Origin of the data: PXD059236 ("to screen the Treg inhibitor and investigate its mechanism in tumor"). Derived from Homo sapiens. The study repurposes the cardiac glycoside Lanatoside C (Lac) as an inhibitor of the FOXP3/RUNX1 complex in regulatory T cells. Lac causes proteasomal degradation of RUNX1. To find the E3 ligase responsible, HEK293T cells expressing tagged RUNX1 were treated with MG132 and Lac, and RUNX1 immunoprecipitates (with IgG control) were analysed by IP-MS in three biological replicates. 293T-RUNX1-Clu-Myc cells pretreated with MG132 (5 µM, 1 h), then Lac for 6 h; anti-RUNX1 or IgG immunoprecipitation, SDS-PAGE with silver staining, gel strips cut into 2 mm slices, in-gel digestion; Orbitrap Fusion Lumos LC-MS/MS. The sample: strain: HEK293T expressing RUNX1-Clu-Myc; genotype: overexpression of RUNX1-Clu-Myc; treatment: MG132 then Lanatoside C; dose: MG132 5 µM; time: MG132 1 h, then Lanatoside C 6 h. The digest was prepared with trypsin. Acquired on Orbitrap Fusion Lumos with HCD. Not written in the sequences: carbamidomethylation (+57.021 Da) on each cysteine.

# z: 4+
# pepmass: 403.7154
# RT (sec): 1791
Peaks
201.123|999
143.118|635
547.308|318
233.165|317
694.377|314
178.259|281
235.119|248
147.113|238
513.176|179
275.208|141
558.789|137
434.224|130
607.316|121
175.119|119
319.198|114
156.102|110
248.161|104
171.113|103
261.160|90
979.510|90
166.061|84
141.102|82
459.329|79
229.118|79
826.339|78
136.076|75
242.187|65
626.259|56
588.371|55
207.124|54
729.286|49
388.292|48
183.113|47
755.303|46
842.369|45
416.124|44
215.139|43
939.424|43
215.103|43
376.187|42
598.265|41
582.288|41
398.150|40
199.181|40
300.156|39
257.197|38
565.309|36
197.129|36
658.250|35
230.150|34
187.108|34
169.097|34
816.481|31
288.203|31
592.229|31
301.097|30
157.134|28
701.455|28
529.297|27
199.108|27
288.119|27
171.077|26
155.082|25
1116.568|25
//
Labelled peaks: y1+ +K = 147.113, y2+ +K = 275.208, y3+ +L = 388.292, y4+ +A = 459.329, y5+ +E = 588.371, y6+ +I = 701.455, y7+ +D = 816.481, y8+ +M[Dioxidation] = 979.510, y9+ +H = 1116.568, y9++ = 558.789, y10++ +P = 607.316, b2+ +AV = 171.113, y2-H2O+ = 257.197, a2+ = 143.118, internal PHM[Dioxidation] = 398.150, internal HM[Dioxidation]D = 416.124, internal PHM[Dioxidation]D = 513.176, internal PHM[Dioxidation]DI = 626.259, internal PHM[Dioxidation]DIE = 755.303
Peptide candidates:
1. AVDIPHM[Dioxidation]DIEALKK	90%
Modifications: dioxidation on M7
Calculated monoisotopic mass: 1610.8338 Da
Matched intensity: 32%
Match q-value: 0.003
Protein: Large ribosomal subunit protein uL1 (RPL10A, P62906)
Position in protein: 79-92
Protein's organism: Homo sapiens
Precursor neutral mass: 1610.832 Da
Residues whose order the peaks leave open: A1-V2, D3-I4